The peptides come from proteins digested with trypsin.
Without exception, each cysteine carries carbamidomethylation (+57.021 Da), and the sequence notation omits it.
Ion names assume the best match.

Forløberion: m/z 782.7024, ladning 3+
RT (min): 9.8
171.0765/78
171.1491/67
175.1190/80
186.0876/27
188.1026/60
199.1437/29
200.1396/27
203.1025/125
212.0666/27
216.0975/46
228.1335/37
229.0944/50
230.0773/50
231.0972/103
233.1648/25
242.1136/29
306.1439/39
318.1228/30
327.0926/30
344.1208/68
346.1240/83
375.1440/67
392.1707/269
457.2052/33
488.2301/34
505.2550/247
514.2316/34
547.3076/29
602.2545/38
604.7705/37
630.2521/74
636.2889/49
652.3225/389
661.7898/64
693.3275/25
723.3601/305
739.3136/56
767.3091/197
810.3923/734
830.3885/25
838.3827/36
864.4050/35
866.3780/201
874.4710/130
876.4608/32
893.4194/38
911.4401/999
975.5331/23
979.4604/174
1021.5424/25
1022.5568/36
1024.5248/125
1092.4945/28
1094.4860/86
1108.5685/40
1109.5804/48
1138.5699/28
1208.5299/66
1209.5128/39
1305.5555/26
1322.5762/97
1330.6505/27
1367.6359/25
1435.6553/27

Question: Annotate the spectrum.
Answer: 175.1190 y1, 392.1707 y3, 505.2550 y4, 652.3225 y5, 723.3601 y6, 810.3923 y7, 911.4401 y8, 1024.5248 y9, 1138.5699 y10, 1367.6359 y12, 231.0972 b2, 346.1240 b3, 630.2521 b5, 767.3091 b6, 866.3780 b7, 979.4604 b8, 1094.4860 b9, 1208.5299 b10, 604.7705 b10²⁺, 1322.5762 b11, 661.7898 b11²⁺, 1435.6553 b12, 375.1440 y3-NH3, 488.2301 y4-NH3, 1305.5555 b11-NH3, 203.1025 a2, 602.2545 a5, 739.3136 a6, 838.3827 a7, 200.1396 internal NL-CO, 228.1335 internal NL, 229.0944 internal NN, 230.0773 internal DN, 306.1439 internal SAF, 344.1208 internal DNN, 457.2052 internal IDNN

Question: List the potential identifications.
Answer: TEDFHHVIDNNLTSAFIGCR
Match confidence: secure, 99%